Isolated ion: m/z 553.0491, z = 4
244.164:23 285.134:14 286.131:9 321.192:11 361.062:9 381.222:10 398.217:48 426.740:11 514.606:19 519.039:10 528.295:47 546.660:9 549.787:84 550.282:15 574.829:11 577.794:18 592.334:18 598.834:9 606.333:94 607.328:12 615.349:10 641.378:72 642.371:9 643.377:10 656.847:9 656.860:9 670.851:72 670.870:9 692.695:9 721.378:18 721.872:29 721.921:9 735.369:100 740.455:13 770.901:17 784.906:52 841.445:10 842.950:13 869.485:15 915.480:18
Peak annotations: 244.164: y2 +PK; 381.222: y3 +H; 528.295: y4 +F; 641.378: y5 +L; 321.192: y5++; 740.455: y6 +V; 869.485: y7 +E; 549.787: b10++; 606.333: b11++ +I; 670.851: b12++ +E; 735.369: b13++ +E; 784.906: b14++ +V; 841.445: b15++ +L; 426.740: y7-NH3++; 285.134: int FH; 398.217: int LFH
Assignment: SVGGQRRDLEIEEVLFHPK, 0.90
Chemical formula: C97H157N29O30
Calculated monoisotopic mass: 2208.1651 Da
Explained intensity: 69%
Bonds covered: 8 of 18
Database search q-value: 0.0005
Precursor neutral mass: 2208.167 Da
Order not shown by the fragments: S1-E10, P18-K19

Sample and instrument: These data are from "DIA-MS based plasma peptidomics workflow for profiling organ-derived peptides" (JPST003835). Origin (species): Mus musculus. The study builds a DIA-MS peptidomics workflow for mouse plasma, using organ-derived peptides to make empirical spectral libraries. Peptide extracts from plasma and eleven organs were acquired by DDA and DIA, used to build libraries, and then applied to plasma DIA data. A protease was not used on the sample before the peptides were measured. Measured on timsTOF HT.